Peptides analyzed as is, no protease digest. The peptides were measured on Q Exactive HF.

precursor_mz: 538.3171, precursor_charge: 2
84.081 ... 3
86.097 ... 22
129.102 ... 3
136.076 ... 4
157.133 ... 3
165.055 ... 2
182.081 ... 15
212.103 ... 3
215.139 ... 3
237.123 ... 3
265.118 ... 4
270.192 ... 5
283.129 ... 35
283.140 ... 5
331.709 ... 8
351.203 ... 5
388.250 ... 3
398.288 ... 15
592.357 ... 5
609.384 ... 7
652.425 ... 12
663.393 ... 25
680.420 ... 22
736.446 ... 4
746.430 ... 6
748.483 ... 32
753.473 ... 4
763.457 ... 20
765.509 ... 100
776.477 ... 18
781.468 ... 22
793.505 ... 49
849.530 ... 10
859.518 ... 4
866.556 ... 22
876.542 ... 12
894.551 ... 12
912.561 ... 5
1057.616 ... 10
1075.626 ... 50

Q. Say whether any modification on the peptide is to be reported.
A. Negative.

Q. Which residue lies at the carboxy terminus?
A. Tyrosine (Y)

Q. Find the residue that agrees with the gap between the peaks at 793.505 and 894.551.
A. The peaks are 101.046 apart, matching threonine (T) with residue mass 101.048.

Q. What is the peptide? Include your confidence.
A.
1. RIKPNAITY - 99%

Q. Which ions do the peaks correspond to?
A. 84.081 is imm(K-NH3) | 86.097 is imm(L/I) | 136.076 is imm(Y) | 182.081 is y1 | 212.103 is internal PN | 215.139 is internal IT | 265.118 is y2-H2O | 270.192 is b2 | 283.129 is y2 | 283.140 is internal PNA | 331.709 is b6-H2O^2 | 388.250 is b7-H2O^2 | 398.288 is b3 | 592.357 is b5-NH3 | 609.384 is b5 | 652.425 is a6 | 663.393 is b6-NH3 | 680.420 is b6 | 765.509 is a7 | 776.477 is b7-NH3 | 793.505 is b7 | 866.556 is a8 | 876.542 is b8-H2O | 894.551 is b8 | 1075.626 is precursor